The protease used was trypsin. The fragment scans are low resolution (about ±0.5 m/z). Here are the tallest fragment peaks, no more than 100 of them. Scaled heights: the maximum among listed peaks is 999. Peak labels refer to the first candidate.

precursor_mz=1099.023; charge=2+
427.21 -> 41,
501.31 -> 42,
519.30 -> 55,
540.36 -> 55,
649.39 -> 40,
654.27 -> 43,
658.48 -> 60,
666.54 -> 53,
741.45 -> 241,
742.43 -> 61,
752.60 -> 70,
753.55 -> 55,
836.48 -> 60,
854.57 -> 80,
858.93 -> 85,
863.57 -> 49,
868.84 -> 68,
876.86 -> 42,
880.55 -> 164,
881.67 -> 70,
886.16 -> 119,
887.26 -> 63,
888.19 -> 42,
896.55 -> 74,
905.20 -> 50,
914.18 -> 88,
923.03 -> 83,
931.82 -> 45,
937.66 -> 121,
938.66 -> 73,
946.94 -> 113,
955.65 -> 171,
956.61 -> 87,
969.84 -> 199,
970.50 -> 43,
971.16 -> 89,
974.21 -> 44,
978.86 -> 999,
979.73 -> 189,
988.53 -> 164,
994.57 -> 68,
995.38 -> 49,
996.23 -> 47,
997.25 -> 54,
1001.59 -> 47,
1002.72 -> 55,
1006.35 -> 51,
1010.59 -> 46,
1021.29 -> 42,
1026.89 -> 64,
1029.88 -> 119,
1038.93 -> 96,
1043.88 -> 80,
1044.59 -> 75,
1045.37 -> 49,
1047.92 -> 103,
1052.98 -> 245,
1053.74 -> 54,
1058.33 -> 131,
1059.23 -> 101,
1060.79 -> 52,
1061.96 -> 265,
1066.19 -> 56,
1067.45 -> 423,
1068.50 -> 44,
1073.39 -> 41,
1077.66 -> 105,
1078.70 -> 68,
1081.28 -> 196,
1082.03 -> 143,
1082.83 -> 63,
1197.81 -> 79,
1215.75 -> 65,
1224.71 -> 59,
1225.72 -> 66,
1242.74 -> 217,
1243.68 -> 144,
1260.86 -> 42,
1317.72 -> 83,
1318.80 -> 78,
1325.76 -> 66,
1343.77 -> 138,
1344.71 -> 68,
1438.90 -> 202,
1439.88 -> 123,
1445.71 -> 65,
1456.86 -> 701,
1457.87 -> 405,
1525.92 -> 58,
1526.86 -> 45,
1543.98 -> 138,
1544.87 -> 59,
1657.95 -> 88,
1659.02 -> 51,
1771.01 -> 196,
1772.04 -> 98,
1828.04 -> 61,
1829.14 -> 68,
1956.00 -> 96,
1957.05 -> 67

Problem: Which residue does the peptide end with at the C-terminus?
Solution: G = glycine.

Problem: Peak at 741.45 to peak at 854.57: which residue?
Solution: Gap of 113.12 observed, consistent with residue mass 113.08 for leucine or isoleucine (L/I).

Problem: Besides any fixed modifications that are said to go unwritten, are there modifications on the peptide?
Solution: Yes. What should be reported: oxidation on M18.

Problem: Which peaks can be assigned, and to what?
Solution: 427.21 y4 | 540.36 y5 | 741.45 y7 | 854.57 y8 | 955.65 y9 | 1260.86 y12 | 1317.72 y13 | 1445.71 y14 | 1956.00 y18 | 978.86 y18++ | 752.60 b6 | 880.55 b7 | 937.66 b8 | 994.57 b9 | 1242.74 b11 | 1343.77 b12 | 1456.86 b13 | 1543.98 b14 | 1657.95 b15 | 1771.01 b16 | 886.16 b16++ | 1828.04 b17 | 836.48 y8-H2O | 863.57 b7-NH3 | 1077.66 b10-H2O | 1224.71 b11-H2O | 1225.72 b11-NH3 | 1325.76 b12-H2O | 1438.90 b13-H2O | 1525.92 b14-H2O | 742.43 y7 M+1 | 881.67 b7 M+1 | 938.66 b8 M+1 | 956.61 y9 M+1 | 995.38 b9 M+1 | 1318.80 y13 M+1 | 1344.71 b12 M+1 | 1439.88 b13-H2O M+1 | 1457.87 b13 M+1 | 1544.87 b14 M+1 | 1659.02 b15 M+1 | 1772.04 b16 M+1 | 1829.14 b17 M+1

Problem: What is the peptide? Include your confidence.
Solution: LQPHEFQGGTFTISNLGM(ox)FG
Conf.: very strong, 99%
Other contenders: none close

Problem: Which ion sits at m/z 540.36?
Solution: The ion y5 gives the peak at m/z 540.36; it corresponds to the last 5 residues (LGMFG), charge 1+.

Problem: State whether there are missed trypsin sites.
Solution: No, none.

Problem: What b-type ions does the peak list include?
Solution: b6, b7, b8, b9, b11, b12, b13, b14, b15, b16 and b17.